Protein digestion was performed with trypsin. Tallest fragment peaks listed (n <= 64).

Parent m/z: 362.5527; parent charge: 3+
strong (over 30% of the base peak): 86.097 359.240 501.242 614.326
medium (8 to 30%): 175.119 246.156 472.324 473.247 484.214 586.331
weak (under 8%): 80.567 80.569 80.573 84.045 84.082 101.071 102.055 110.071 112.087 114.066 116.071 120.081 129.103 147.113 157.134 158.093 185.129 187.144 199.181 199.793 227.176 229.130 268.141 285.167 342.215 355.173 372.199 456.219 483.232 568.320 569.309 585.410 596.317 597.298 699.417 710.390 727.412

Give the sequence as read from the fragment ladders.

The precursor ion at m/z 362.5527 carries charge 3+, so its neutral mass is 1084.636 Da.

With water plus a proton (19.018) as the starting point, the y ladder from the C-terminus reads:
y1 175.119: +156.101 = R
y2 246.156: +71.037 = A
y3 359.240: +113.084 = L/I
y4 472.324: +113.084 = L/I
y5 585.410: +113.086 = L/I
MH+ minus the last y ion: 500.23 = residues not identified by this step

Beginning at a proton (1.007), read the b ions from the N-terminus:
b2 285.167: +284.160 = perhaps Q + R (order unknown)
b3 372.199: +87.032 = S
b4 501.242: +129.043 = E
b5 614.326: +113.084 = L/I
b6 727.412: +113.086 = L/I
Delta mass, final b ion to full peptide (MH+ minus water): 340.22 = residues not identified by this step

Sequence with mass gaps: {284.160}SELLLAR. Leu and Ile weigh the same, so both are written L.

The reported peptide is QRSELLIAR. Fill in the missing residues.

QR accounts for the 284.160 gap (calc. 284.160).
Its calculated mass is 1084.635 Da, and the precursor gives 1084.636.

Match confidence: almost certain, 99%
Ions assigned: y_1 at 175.119; y_2 at 246.156; y_3 at 359.240; y_4 at 472.324; y_5 at 585.410; b_2 at 285.167; b_3 at 372.199; b_4 at 501.242; b_5 at 614.326; b_6 at 727.412; y_1-NH3 at 158.093; y_2-NH3 at 229.130; y_3-NH3 at 342.215; b_2-NH3 at 268.141; b_3-NH3 at 355.173; b_4-H2O at 483.232; b_4-NH3 at 484.214; b_5-H2O at 596.317; b_5-NH3 at 597.298; b_6-NH3 at 710.390; a_1 at 101.071; a_4 at 473.247; a_5 at 586.331; a_6 at 699.417; IA-CO internal at 157.134; IA internal at 185.129; LL-CO internal at 199.181; LL internal at 227.176; imm. E-H2O at 84.045; imm. L/I at 86.097; imm. E at 102.055; imm. R-NH3 at 112.087